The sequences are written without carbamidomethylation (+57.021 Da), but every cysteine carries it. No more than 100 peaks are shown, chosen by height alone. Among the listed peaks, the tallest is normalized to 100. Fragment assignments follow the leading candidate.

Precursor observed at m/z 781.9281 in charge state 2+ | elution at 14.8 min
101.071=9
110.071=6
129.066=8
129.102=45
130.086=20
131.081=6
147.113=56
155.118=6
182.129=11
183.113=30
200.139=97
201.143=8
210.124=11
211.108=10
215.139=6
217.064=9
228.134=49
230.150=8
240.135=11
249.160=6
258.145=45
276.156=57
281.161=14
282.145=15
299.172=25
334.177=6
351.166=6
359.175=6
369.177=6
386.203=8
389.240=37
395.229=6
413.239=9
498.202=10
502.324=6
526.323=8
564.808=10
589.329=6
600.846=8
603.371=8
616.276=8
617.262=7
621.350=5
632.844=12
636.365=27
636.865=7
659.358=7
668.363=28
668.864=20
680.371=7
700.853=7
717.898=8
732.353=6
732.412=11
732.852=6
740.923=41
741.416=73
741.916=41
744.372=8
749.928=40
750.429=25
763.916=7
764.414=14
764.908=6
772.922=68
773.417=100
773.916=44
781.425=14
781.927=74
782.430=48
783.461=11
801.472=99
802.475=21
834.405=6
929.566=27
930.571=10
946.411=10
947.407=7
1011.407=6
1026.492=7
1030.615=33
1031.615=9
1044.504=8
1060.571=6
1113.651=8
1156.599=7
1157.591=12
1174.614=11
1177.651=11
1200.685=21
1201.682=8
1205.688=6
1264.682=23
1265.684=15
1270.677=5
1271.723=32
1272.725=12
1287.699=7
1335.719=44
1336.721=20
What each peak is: y1 +K = 147.113, y2 +E = 276.156, y3 +I = 389.240, y4 +I = 502.324, y5 +T = 603.371, y7 +PT = 801.472, y8 +K = 929.566, y9 +T = 1030.615, y10 +M(ox) = 1177.651, y10++ = 589.329, y11 +S = 1264.682, y11++ = 632.844, y12 +A = 1335.719, y12++ = 668.363, y13++ +V = 717.898, b2 +QV = 228.134, b3 +A = 299.172, b4 +S = 386.203, b11 = 1174.614, b12 +I = 1287.699, y1-H2O = 129.102, y1-NH3 = 130.086, y2-H2O = 258.145, y10-CH4SO = 1113.651, y11-CH4SO = 1200.685, y11-CH4SO++ = 600.846, y12-CH4SO = 1271.723, y12-CH4SO++ = 636.365, y12-H2O++ = 659.358, b2-H2O = 210.124, b2-NH3 = 211.108, b3-H2O = 281.161, b3-NH3 = 282.145, b4-NH3 = 369.177, b6-H2O = 616.276, b6-NH3 = 617.262, b7-H2O = 744.372, b10-NH3 = 1044.504, b11-H2O = 1156.599, b11-NH3 = 1157.591, b12-NH3 = 1270.677, a1 = 101.071, a2 = 200.139, prec-CH4SO++ = 749.928, prec-H2O++ = 772.922, prec-NH3++ = 773.417, prec++ = 781.927, int. TI = 215.139, int. TK = 230.150, int. PTTI = 413.239, int. PTTII = 526.323, a2 isotope = 201.143, y12-CH4SO++ isotope = 636.865, y12++ isotope = 668.864, prec-CH4SO++ isotope = 750.429, prec-NH3++ isotope = 773.916, prec++ isotope = 782.430, y7 isotope = 802.475, y8 isotope = 930.571, y9 isotope = 1031.615, y11-CH4SO isotope = 1201.682, y11 isotope = 1265.684, y12-CH4SO isotope = 1272.725, y12 isotope = 1336.721
Likeliest peptide: QVASM(ox)TKPTTIIEK
Posterior probability: 99%
Lower-ranked matches: -
Monoisotopic mass: 1561.8385 Da; Cleavages seen: 12 of 13; Protein: Fatty acid-binding protein, heart (Fabp3, P11404); Measured neutral mass: 1561.842 Da

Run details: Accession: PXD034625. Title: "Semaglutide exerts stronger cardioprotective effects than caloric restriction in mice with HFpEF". This one is from Mus musculus. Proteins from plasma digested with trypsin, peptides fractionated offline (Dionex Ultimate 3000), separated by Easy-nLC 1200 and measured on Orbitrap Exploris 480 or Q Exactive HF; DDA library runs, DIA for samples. Recorded for this sample: material: blood plasma. For digestion, trypsin was used. Acquired with HCD fragmentation.